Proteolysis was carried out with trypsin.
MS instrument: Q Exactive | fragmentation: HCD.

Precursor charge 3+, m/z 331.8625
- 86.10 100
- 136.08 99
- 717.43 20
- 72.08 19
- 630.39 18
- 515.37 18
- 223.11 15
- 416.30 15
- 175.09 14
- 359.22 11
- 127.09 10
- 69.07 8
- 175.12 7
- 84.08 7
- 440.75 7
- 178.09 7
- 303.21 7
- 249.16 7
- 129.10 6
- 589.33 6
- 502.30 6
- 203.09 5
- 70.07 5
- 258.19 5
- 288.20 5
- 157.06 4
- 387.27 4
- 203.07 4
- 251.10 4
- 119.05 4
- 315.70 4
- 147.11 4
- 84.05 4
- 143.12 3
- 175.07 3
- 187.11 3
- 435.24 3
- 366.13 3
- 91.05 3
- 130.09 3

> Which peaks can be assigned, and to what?
y1: 147.11
y2: 303.21
y3: 416.30
y4: 515.37
y4++: 258.19
y5: 630.39
y5++: 315.70
y6: 717.43
y6++: 359.22
y7++: 440.75
y1-H2O: 129.10
y1-NH3: 130.09
a2: 249.16
internal SD-CO: 175.07
internal SD: 203.07
internal YS-CO: 223.11
internal YS: 251.10
internal YSD: 366.13
Imm-V: 72.08
Imm-K-NH3: 84.08
Imm-L/I: 86.10
Imm-Y: 136.08

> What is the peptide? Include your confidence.
IYSDVLRK, 99%

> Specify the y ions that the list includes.
y1, y2, y3, y4, y5, y6 and y7.

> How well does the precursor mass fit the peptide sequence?
The error is +0.2 ppm, given a calculated m/z of 331.8624.

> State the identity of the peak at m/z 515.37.
That peak, m/z 515.37, is y4: the last 4 residues (VLRK), charge 1+.

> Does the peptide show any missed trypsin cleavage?
Yes: after R7 (1 in all).